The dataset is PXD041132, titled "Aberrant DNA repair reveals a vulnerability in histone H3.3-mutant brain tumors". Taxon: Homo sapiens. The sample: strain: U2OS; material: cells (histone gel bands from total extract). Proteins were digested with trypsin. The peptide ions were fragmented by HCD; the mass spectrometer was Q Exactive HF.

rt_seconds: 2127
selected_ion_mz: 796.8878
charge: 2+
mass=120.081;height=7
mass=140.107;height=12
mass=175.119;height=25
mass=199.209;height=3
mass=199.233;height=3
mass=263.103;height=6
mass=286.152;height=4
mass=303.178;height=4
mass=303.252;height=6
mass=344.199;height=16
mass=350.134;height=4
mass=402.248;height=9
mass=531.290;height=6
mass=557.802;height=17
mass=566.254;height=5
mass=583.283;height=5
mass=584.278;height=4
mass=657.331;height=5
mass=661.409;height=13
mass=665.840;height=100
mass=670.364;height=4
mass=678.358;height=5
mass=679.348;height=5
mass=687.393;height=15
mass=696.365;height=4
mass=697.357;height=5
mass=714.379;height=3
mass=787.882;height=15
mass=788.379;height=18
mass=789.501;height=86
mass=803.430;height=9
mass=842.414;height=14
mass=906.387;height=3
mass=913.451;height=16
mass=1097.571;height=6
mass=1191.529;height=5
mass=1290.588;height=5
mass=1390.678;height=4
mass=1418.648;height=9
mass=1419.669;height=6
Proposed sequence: FDSEK[Propionyl]AGDREVQR (highly likely)
Formula: C66H105N21O25
Precursor error: +1.3 ppm
Protein match: 26S proteasome regulatory subunit 6A (PSMC3, P17980)
Protein positions: 296-308
Protein's organism: Homo sapiens
Neutral mass: 1591.761 Da
Residues the ladder does not order: F1-D2, K5-D8
What each peak is:
imm. F 120.08
y1 175.12
b2 263.10
y2-NH3 286.15
y2 303.18
b3 350.13
y3 402.25
y4 531.29
y9²⁺ 557.80
y11-NH3²⁺ 657.33
y11²⁺ 665.84
y5-NH3 670.36
y5 687.39
precursor-H2O²⁺ 787.88
precursor-NH3²⁺ 788.38
y7-NH3 842.41
b8 906.39
y8-NH3 913.45
y9-NH3 1097.57
b10 1191.53
b11 1290.59
b12 1418.65